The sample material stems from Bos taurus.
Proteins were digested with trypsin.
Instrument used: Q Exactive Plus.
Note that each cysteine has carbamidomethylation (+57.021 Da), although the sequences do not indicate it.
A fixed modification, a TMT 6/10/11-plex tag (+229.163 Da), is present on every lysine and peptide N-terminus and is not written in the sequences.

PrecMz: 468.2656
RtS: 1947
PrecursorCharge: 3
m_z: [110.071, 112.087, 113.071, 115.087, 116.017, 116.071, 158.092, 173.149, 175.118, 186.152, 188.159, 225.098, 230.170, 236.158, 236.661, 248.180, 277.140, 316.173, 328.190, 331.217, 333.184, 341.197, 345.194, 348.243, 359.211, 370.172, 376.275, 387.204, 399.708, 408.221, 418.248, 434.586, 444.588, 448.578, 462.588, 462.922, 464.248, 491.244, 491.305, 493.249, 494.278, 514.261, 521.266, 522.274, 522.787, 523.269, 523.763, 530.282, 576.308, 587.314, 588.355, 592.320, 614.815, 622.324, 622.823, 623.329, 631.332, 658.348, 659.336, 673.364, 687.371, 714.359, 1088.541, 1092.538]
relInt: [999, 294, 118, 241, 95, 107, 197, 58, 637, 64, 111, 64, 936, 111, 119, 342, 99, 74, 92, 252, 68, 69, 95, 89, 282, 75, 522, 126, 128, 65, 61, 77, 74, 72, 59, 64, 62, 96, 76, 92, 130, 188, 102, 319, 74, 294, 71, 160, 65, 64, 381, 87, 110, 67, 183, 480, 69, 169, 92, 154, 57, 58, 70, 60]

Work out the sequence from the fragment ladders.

The 3+ precursor ion, m/z 468.2656, has neutral mass 1401.775 Da.

y fragments, read from the C-terminus, starting with one water and one proton (19.018):
y1 376.275: +357.257 = K(+229.16)
y2 491.305: +115.030 = D
y3 588.355: +97.050 = P
Last y ion to MH+: 814.43 = an unread stretch

The b series goes from the N-terminus, and its starting value is a proton (1.007):
b1 359.211: +358.204 = E with the terminal +229.16
b2 522.274: +163.063 = Y
b3 659.336: +137.062 = H

Given the precursor mass, the b ion at 659.336 and the y ion at 588.355 break bonds that are 156.10 apart: R

We match the spectrum to EYHRPDK, calculated mass 1401.777 Da.

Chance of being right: 99%
Marked peaks: imm. H at 110.071 | imm. R-NH3 at 112.087 | intact tag at 230.170 | a1 at 331.217 | b1 at 359.211 | y1 at 376.275 | b4-NH3++ at 399.708 | b4++ at 408.221 | precursor-NH3+++ at 462.588 | precursor-NH3+++ 13C at 462.922 | y2 at 491.305 | a2 at 494.278 | b6++ at 514.261 | b2 at 522.274 | y6++ at 522.787 | y3 at 588.355 | a3 at 631.332 | b3 at 659.336